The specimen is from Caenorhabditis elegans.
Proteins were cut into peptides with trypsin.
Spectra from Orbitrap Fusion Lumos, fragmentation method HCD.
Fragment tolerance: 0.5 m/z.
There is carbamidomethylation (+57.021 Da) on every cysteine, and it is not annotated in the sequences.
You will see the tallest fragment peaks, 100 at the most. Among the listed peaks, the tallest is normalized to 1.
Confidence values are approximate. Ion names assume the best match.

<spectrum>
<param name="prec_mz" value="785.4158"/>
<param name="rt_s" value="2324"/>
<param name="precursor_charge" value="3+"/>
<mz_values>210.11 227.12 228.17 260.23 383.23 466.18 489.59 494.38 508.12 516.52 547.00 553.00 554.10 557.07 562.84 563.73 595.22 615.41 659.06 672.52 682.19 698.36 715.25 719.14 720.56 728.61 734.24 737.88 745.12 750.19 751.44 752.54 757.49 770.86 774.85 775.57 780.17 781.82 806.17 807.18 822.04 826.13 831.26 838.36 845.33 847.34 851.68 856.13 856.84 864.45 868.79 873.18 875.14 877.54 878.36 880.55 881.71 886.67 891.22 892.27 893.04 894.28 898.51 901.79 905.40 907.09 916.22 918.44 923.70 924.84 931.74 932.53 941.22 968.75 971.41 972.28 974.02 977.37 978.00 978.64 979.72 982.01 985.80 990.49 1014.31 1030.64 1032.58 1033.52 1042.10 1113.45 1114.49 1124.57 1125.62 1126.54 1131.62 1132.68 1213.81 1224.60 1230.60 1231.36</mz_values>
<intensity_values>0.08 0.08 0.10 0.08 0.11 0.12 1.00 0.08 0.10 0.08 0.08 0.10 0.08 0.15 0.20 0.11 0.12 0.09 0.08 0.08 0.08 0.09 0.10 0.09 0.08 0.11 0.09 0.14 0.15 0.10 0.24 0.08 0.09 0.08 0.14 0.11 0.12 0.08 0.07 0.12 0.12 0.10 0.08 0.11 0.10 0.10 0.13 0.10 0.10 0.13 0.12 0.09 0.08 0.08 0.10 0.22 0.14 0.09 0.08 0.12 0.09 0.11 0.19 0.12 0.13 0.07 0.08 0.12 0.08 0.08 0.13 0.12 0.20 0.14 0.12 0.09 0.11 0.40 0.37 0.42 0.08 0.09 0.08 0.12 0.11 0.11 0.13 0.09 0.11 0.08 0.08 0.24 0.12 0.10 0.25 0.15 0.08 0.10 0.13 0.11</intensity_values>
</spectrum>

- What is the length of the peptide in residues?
  It contains 21 residues.

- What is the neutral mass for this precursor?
  By the relation M = (m/z − 1.00728) × 3, M is 2353.226 Da.

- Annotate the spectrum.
  494.38 is y4; 595.22 is y5 +T; 751.44 is y7 +GV; 977.37 is y9 +PE; 489.59 is y9^2+; 1124.57 is y10 +F; 562.84 is y10^2+; 260.23 is b2 +MK; 615.41 is b5 +LIE; 1032.58 is b9; 1131.62 is b10 +V; 1230.60 is b11 +V; 737.88 is b13^2+ +FP; 831.26 is b15^2+ +EG; 228.17 is y2-H2O; 880.55 is y8 or b16^2+; 752.54 is y7 M+1; 1033.52 is b9 M+1; 1125.62 is y10 M+1; 1132.68 is b10 M+1

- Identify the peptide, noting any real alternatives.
  MKLIESNDTVVFPEGVTFTVK - 99%